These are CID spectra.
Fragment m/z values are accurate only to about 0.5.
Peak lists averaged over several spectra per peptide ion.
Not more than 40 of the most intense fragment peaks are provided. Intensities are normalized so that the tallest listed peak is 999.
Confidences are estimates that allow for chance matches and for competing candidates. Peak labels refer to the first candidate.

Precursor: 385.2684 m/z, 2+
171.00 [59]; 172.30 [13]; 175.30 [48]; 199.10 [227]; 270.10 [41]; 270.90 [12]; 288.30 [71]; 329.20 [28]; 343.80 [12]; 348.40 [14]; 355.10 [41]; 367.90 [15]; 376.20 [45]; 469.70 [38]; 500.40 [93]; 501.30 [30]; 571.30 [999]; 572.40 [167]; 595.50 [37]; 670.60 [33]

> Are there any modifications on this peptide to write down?
No.

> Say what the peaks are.
y1 +R = 175.30, y2 +I = 288.30, y4 +LV = 500.40, y5 +A = 571.30, y6 +V = 670.60, b2 +VV = 199.10, b6 = 595.50, y4 isotope = 501.30, y5 isotope = 572.40

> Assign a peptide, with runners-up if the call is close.
VVALVIR [secure, 99%]

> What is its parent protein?
Flagellar M-ring protein (fliF, P25798), residues 538 to 544.

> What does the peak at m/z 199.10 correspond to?
m/z 199.10 is due to b2, that is, the first 2 residues (VV), charge 1+.

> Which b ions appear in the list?
b2 and b6.